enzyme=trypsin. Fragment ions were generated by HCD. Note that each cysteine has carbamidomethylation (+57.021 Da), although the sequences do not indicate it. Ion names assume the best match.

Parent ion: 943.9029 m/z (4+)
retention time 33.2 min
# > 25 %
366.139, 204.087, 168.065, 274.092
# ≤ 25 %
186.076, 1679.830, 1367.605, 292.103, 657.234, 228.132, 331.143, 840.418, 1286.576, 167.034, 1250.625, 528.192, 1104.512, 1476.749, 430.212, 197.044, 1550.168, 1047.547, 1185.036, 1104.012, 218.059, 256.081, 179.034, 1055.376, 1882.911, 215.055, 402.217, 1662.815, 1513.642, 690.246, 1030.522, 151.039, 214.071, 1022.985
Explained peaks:
168.07 HexNAc-2H2O oxonium
186.08 HexNAc-H2O oxonium
204.09 HexNAc oxonium
218.06 b2
331.14 b3
366.14 HexHexNAc oxonium
402.22 a4
430.21 b4
528.19 Hex2HexNAc oxonium
840.42 Y1 2+
1022.99 Y3 2+
1030.52 y9-NH3
1047.55 y9
1104.01 Y4 2+
1104.51 Y4 2+ isotope
1185.04 Y5 2+
1476.75 Y0
1679.83 Y1
1882.91 Y2
Putative peptide: CGLVPVLAENYNK, glycosylated (about 2296 Da of glycan, composition uncertain)
Chance of being right: 90%
Measured neutral mass: 3771.582 Da